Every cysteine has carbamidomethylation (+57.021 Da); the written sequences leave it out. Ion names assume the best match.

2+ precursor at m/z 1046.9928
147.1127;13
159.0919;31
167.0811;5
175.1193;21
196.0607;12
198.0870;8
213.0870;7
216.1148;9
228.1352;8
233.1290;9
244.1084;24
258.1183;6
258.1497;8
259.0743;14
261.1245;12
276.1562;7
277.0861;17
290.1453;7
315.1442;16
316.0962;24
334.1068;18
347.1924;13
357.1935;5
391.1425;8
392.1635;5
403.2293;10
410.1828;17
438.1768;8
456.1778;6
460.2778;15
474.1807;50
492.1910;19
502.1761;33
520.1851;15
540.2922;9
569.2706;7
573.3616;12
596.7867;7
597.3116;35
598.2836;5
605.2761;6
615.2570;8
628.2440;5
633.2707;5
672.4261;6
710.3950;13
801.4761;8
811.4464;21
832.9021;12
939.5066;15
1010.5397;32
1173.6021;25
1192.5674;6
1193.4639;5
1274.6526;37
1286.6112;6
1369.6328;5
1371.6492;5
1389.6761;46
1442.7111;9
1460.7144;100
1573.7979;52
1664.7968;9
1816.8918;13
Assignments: W immonium 159.0919; y1 175.1193; b2-64 213.0870; int. GW-28 216.1148; int. GW 244.1084; b2-18 259.0743; b2 277.0861; y2 290.1453; b3-18 316.0962; b3 334.1068; int. GWI 357.1935; int. M[+15.9949]GW 391.1425; y3 403.2293; a4 492.1910; b4-18 502.1761; b4 520.1851; y4 540.2922; b5-64 569.2706; y5 597.3116; a5 605.2761; b5-18 615.2570; b5 633.2707; y6 710.3950; y7 811.4464; y8 939.5066; y9 1010.5397; y10 1173.6021; y11 1274.6526; y12 1389.6761; y13-18 1442.7111; y13 1460.7144; y14 1573.7979; y16 1816.8918
Rank 1: EM[+15.9949]GWIADTYAQTIGHLDR
Confidence: 99%
Alternative assignments: n/a
PTMs: oxidation on M2; Formula: C91H137N25O30S; Bonds covered: 16 of 17; Protein: Glutamate dehydrogenase (gdh-1, Q23621); Precursor neutral mass: 2091.971 Da

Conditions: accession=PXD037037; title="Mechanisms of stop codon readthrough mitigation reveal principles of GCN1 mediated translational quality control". Species in the dataset: Caenorhabditis elegans and Homo sapiens. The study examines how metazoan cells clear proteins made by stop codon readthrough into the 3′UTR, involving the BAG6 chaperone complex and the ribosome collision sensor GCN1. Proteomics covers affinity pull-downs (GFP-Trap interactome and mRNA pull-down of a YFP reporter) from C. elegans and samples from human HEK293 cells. Digestion was done with trypsin. Fragment spectra were generated by HCD and measured on Q Exactive HF.